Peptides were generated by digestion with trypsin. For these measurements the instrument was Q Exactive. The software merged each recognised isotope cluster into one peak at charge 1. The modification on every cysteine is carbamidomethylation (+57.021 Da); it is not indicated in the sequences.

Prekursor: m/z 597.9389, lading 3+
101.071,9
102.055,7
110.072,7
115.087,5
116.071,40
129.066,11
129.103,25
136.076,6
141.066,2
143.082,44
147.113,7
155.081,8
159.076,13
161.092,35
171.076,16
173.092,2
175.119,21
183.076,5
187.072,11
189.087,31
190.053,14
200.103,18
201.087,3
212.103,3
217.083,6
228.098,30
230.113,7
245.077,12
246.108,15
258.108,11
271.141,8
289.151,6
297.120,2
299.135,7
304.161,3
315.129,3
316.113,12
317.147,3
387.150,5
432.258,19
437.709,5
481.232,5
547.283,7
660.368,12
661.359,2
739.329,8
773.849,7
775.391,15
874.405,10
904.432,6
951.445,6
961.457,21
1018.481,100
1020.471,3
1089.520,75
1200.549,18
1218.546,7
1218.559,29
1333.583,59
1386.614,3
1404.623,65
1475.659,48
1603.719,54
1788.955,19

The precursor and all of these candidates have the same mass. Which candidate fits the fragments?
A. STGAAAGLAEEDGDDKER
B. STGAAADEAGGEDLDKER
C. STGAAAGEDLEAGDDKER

B fits best. Matched ions (b and y): 12 for A, 20 for B and 12 for C.

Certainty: confident
Fragment annotation:
internal GA-CO: 101.07
E immonium: 102.06
internal AA-CO: 115.09
internal GA: 129.07
internal TG-H2O: 141.07
internal AA: 143.08
internal TG: 159.08
a2: 161.09
b2-H2O: 171.08
internal EA-CO: 173.09
y1: 175.12
internal EA-H2O: 183.08
internal AD: 187.07
b2: 189.09
internal GAA: 200.10
internal EA: 201.09
internal TGA-H2O: 212.10
internal DE-CO: 217.08
b3-H2O: 228.10
internal TGA: 230.11
internal DE: 245.08
b3: 246.11
internal AAD: 258.11
internal GAAA: 271.14
a4: 289.15
b4-H2O: 299.14
y2: 304.16
internal EAGG: 315.13
internal ADE: 316.11
b4: 317.15
internal AADE: 387.15
y3: 432.26
y8++: 481.23
y4: 547.28
y5: 660.37
y15++: 773.85
y6: 775.39
y7: 904.43
y8: 961.46
y9: 1018.48
y10: 1089.52
y11-H2O: 1200.55
y11: 1218.56
y12: 1333.58
y13-H2O: 1386.61
y13: 1404.62
y14: 1475.66
y16: 1603.72